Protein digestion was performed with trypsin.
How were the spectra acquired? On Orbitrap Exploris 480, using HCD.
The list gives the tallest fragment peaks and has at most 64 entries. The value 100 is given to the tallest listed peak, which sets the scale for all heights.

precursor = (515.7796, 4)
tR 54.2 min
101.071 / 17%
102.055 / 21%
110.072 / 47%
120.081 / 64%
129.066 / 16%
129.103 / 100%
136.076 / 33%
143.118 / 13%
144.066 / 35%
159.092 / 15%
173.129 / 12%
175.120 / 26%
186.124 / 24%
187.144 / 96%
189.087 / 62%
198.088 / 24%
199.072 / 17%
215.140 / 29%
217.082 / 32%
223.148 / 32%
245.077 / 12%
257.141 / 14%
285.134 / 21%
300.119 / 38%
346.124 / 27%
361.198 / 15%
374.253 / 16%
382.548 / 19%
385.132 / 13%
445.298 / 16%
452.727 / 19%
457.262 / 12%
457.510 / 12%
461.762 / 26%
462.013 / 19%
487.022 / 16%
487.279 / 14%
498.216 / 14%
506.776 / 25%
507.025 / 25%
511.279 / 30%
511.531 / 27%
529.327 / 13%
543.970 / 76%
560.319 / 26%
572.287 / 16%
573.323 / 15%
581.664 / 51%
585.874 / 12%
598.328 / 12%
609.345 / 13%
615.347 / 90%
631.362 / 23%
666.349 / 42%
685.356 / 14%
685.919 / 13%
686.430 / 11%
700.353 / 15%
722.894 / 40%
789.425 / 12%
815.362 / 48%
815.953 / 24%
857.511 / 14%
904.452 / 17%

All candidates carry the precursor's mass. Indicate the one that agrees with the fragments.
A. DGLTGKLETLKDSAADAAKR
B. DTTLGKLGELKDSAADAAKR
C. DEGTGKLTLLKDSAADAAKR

Answer: B

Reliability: near certain, 99%
Fragment assignments:
102.055  Imm-E
175.120  y1
186.124  int GK
187.144  int TL-CO
189.087  a2
199.072  b2-H2O
215.140  int TL
217.082  b2
223.148  y4^2
300.119  b3-H2O
374.253  y3
382.548  y11^3
452.727  y9^2
461.762  y18^4
462.013  y18^4 M+1
487.022  y19^4
511.279  prec-H2O^4
511.531  prec-NH3^4
543.970  y16^3
560.319  y5
573.323  y11^2
581.664  y17^3
598.328  b6-H2O
615.347  y18^3
666.349  y13^2
722.894  y14^2
789.425  y8
904.452  y9